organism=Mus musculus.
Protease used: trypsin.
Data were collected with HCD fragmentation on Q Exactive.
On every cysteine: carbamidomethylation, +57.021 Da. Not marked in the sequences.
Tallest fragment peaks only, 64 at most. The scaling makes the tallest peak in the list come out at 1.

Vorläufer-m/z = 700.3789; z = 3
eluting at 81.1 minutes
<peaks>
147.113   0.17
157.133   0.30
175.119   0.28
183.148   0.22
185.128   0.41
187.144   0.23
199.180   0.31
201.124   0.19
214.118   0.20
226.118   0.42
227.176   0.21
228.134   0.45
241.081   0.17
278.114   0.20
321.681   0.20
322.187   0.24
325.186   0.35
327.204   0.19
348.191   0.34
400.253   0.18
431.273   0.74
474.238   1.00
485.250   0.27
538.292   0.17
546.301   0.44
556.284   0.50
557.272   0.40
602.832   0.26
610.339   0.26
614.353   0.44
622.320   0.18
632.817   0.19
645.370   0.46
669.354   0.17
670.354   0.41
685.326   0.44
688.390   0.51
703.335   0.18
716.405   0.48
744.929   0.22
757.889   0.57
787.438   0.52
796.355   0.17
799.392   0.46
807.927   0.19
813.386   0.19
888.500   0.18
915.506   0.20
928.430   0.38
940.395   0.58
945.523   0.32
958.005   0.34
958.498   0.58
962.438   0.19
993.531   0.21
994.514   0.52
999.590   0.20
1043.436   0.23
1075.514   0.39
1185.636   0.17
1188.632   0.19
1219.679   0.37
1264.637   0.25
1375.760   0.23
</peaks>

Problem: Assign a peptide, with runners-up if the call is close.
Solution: LASTLVHLGEYQAAVDGARK (very high)

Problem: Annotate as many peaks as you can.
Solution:
mz,ion
147.113,y_1
157.133,a_2
185.128,b_2
431.273,y_4
546.301,y_5
632.817,y_12++
645.370,y_6
716.405,y_7
757.889,y_14++
787.438,y_8
915.506,y_9
958.005,y_18++
993.531,y_19++
1264.637,y_12

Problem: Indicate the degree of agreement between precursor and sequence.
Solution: The expected m/z is 700.3796, making the error -1.1 ppm.

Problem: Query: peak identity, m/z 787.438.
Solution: The identity of the m/z 787.438 peak is y_8: the last 8 residues (AAVDGARK), charge 1+.